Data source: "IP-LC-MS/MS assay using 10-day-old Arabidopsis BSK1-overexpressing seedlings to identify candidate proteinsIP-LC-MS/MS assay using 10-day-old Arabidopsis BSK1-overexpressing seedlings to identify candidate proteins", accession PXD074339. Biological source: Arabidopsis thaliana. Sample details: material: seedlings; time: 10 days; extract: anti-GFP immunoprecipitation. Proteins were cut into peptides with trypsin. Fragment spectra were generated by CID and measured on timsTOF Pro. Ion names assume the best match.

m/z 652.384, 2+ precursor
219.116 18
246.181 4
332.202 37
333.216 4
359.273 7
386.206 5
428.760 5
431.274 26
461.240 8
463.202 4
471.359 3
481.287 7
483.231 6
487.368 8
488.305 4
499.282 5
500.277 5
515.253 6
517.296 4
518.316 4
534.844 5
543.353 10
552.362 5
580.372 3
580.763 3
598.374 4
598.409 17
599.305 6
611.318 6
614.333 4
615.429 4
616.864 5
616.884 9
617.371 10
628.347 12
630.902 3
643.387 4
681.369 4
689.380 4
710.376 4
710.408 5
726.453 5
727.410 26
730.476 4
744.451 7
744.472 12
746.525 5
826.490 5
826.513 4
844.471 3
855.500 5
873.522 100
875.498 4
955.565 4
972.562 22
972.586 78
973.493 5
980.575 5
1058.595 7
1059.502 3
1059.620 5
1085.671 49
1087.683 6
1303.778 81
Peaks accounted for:
* 246.181 = y(2)
* 359.273 = y(3)
* 487.368 = y(4)
* 615.429 = y(5)
* 744.451 = y(6)
* 873.522 = y(7)
* 972.562 = y(8)
* 1085.671 = y(9)
* 616.864 = y(10)^2
* 219.116 = b(2)
* 332.202 = b(3)
* 431.274 = b(4)
* 1058.595 = b(9)
* 598.409 = y(5)-NH3
* 726.453 = y(6)-H2O
* 855.500 = y(7)-H2O
* 955.565 = y(8)-NH3
* 643.387 = precursor-H2O^2
* 1303.778 = precursor
* 386.206 = internal EQK
* 515.253 = internal EEQK
Proposed peptide: AFLVEEQKIVK (99%)
Modifications: none | Elemental formula: C61H102N14O17 | Explained intensity: 56% | Cleavages seen: 9 of 10 | Measured neutral mass: 1302.753 Da | Residues the ladder does not order: V10-K11